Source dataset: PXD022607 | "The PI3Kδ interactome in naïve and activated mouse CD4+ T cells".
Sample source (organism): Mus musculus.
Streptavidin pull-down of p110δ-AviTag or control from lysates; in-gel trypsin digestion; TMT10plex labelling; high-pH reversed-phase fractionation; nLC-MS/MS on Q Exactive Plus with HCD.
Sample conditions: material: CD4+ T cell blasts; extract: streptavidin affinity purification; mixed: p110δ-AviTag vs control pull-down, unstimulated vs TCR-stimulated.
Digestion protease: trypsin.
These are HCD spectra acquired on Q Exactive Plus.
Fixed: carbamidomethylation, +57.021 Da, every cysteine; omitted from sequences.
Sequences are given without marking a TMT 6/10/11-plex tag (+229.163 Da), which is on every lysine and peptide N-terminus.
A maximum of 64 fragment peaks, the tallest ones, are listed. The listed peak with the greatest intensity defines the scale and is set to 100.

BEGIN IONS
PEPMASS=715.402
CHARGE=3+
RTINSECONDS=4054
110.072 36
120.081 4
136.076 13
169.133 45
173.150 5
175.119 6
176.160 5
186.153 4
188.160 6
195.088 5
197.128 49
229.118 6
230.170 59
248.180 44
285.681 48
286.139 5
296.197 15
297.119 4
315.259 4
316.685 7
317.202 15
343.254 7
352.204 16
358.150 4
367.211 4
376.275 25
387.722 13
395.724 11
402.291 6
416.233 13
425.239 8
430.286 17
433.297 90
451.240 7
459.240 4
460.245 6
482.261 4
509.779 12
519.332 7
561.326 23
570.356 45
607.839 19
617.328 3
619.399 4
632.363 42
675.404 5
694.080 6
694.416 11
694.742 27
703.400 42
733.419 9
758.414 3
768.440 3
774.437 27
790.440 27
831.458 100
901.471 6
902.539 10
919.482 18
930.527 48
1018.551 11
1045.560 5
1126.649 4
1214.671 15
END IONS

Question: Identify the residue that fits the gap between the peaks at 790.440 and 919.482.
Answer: Gap 129.042: glutamate (E), residue mass 129.043.

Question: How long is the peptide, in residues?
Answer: A total of 17 residues.

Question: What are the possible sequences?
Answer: SIMAAAGVPVVEGYHGK, near certain

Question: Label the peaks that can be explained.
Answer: 110.07 -> H immonium | 136.08 -> Y immonium | 169.13 -> internal VP-CO | 195.09 -> internal HG | 197.13 -> internal VP | 229.12 -> internal VE | 230.17 -> whole tag | 285.68 -> y3++ | 286.14 -> internal VEG | 296.20 -> internal VPV | 317.20 -> b1 | 358.15 -> internal GYH | 367.21 -> y4++ | 376.28 -> y1 | 395.72 -> y5++ | 402.29 -> a2 | 425.24 -> internal PVVE | 430.29 -> b2 | 433.30 -> y2 | 451.24 -> y6-H2O++ | 460.25 -> y6++ | 482.26 -> internal PVVEG | 509.78 -> y7++ | 561.33 -> b3 | 570.36 -> y3 | 607.84 -> y9++ | 632.36 -> b4 | 675.40 -> a5 | 703.40 -> b5 | 733.42 -> y4 | 774.44 -> b6 | 790.44 -> y5 | 831.46 -> b7 | 901.47 -> y6-H2O | 919.48 -> y6 | 930.53 -> b8 | 1018.55 -> y7 | 1126.65 -> b10 | 1214.67 -> y9

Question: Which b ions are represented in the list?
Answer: b1, b2, b3, b4, b5, b6, b7, b8 and b10.